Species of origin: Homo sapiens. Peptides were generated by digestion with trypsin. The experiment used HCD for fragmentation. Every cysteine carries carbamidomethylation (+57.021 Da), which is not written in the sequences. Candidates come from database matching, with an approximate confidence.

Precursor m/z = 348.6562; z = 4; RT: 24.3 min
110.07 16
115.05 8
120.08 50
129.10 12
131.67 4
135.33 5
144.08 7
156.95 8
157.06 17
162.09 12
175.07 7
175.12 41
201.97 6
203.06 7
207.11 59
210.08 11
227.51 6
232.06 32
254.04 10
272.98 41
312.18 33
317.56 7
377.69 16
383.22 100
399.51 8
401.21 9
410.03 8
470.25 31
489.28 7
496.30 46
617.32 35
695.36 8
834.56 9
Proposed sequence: SFN[+0.9840]NSSHFSAHR (weak); SFNN[+0.9840]SSHFSAHR (weak)
The peaks do not settle the modification site.
Assignments (top candidate): y3 383.22, a2 207.11, F immonium 120.08, y1 175.12, y5 617.32, y2 312.18, y4 470.25, SS-H2O internal 157.06, H immonium 110.07, y6^2 377.69, SS internal 175.07